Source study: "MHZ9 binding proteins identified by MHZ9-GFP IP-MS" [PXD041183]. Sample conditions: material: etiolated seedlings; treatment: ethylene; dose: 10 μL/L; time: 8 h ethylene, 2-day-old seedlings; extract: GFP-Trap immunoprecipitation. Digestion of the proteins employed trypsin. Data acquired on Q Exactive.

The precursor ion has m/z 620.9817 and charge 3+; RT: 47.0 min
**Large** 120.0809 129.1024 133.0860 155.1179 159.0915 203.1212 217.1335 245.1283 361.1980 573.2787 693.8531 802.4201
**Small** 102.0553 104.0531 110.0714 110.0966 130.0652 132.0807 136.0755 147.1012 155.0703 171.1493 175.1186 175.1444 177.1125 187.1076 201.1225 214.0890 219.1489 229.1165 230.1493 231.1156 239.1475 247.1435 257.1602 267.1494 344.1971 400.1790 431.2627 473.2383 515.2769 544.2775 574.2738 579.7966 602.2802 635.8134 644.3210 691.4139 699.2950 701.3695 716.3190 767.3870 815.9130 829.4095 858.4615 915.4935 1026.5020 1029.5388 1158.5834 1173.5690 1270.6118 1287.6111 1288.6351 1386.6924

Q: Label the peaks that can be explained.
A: y2 (361.1980), a2 (203.1212), PF-CO internal (217.1335), PF internal (245.1283), y4 (573.2787), imm. W (159.0915), imm. F (120.0809), y11++ (693.8531), y6 (802.4201), y12++ (767.3870), y13++ (815.9130), b2 (231.1156), y13+++ (544.2775), y10++ (644.3210), PFVEEN internal (716.3190), y8 (1029.5388), y9 (1158.5834), y1 (175.1186), FV-CO internal (219.1489), PFVE internal (473.2383), PFV internal (344.1971), imm. M (104.0531), TK internal (230.1493), y9++ (579.7966), y5 (701.3695), imm. E (102.0553), y10-NH3 (1270.6118), PFVEE internal (602.2802), y7 (915.4935), y10-NH3++ (635.8134), y11 (1386.6924), y8++ (515.2769), FV internal (247.1435), VE internal (229.1165), VE-CO internal (201.1225)

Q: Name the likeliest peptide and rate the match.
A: VMPFVEENITKPDWR [confident]